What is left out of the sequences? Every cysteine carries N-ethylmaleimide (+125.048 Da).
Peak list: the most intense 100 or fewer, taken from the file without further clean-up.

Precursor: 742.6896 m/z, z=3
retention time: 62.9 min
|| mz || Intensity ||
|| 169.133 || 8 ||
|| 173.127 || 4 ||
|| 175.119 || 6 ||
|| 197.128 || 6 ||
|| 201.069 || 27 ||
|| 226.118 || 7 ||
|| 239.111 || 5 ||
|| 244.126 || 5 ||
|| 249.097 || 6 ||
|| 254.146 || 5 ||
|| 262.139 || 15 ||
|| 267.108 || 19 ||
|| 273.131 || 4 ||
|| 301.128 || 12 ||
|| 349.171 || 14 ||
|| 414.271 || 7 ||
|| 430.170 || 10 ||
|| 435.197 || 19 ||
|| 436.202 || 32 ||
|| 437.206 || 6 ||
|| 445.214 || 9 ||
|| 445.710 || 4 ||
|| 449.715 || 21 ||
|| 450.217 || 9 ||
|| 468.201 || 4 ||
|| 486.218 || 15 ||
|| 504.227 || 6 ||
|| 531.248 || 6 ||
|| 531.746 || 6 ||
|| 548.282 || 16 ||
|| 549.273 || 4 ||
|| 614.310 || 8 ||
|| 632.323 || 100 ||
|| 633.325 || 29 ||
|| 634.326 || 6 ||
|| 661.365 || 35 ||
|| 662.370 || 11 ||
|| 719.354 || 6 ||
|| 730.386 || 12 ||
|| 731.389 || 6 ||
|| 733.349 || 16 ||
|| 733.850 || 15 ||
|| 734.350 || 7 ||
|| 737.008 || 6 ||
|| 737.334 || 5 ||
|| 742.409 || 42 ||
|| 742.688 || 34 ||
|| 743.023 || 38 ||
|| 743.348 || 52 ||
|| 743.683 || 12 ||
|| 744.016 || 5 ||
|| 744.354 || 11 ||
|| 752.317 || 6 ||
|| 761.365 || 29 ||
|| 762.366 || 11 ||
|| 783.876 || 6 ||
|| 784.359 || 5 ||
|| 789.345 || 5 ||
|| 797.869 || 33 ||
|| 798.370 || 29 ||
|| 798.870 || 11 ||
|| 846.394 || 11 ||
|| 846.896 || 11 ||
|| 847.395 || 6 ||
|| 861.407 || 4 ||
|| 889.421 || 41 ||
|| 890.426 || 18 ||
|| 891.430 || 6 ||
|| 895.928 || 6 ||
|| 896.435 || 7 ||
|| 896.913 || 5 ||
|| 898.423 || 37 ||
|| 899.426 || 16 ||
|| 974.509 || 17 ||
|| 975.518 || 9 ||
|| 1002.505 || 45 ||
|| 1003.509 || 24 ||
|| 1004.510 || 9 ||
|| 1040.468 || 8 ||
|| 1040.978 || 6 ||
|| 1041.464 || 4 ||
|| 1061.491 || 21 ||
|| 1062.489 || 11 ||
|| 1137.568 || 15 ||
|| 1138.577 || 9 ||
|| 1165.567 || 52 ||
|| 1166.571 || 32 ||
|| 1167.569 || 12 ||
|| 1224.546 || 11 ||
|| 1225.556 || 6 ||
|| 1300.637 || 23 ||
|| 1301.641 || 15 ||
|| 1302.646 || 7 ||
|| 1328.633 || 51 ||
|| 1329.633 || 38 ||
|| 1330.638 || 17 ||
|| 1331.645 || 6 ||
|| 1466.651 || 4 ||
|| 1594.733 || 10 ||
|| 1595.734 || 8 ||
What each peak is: {"262.139": "y2 +DK", "349.171": "y3 +S", "436.202": "y4 +S", "632.323": "y6 +PV", "761.365": "y7 +E", "898.423": "y8 +H", "449.715": "y8^2+", "1061.491": "y9 +Y", "531.248": "y9^2+", "1224.546": "y10 +Y", "435.197": "b3 +RYD", "548.282": "b4 +L", "661.365": "b5 +L", "889.421": "b6 +C", "445.214": "b6^2+", "1002.505": "b7 +L", "1165.567": "b8 +Y", "1328.633": "b9 +Y", "733.349": "b10^2+ +H", "1594.733": "b11 +E", "797.869": "b11^2+", "846.394": "b12^2+ +P", "895.928": "b13^2+ +V", "1040.468": "b16^2+ +SSD", "244.126": "y2-H2O", "614.310": "y6-H2O", "974.509": "a7", "1137.568": "a8", "1300.637": "a9", "742.688": "p^3+", "169.133": "internal PV-CO", "197.128": "internal PV", "239.111": "internal HE-CO", "249.097": "internal HE-H2O", "267.108": "internal HE", "301.128": "internal YH", "430.170": "internal YHE", "486.218": "internal PVSSD", "437.206": "y4 isotope", "450.217": "y8^2+ isotope", "531.746": "y9^2+ isotope", "633.325": "y6 isotope", "634.326": "y6 2nd isotope", "662.370": "b5 isotope", "733.850": "b10^2+ isotope", "734.350": "b10^2+ 2nd isotope", "743.023": "p^3+ isotope", "762.366": "y7 isotope", "798.370": "b11^2+ isotope", "798.870": "b11^2+ 2nd isotope", "846.896": "b12^2+ isotope", "847.395": "b12^2+ 2nd isotope", "890.426": "b6 isotope", "891.430": "b6 2nd isotope", "896.435": "b13^2+ isotope", "899.426": "y8 isotope", "975.518": "a7 isotope", "1003.509": "b7 isotope", "1004.510": "b7 2nd isotope", "1040.978": "b16^2+ isotope", "1062.489": "y9 isotope", "1138.577": "a8 isotope", "1166.571": "b8 isotope", "1167.569": "b8 2nd isotope", "1225.556": "y10 isotope", "1301.641": "a9 isotope", "1302.646": "a9 2nd isotope", "1329.633": "b9 isotope", "1330.638": "b9 2nd isotope", "1331.645": "b9 3rd isotope", "1595.734": "b11 isotope"}
First choice: RYDLLCLYYHEPVSSDK
P(correct): 0.99
Modifications: only the fixed ones | Calculated mass: 2225.0463 Da | Bonds covered: 14 of 16 | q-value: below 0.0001 | Source protein: Calsequestrin-2 (Casq2, P51868) | Species: Rattus norvegicus | Precursor neutral mass: 2225.047 Da

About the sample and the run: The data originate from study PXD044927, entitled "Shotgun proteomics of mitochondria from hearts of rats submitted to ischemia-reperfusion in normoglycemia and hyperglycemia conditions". Origin (species): Rattus norvegicus. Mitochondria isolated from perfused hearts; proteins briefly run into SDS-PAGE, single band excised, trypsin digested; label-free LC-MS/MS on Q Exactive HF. Experimental condition: material: cardiac mitochondria; treatment: ex vivo ischemia-reperfusion; medium: hyperglycemic Krebs-Henseleit buffer. Enzyme: trypsin. Mass spectrometer: Q Exactive HF.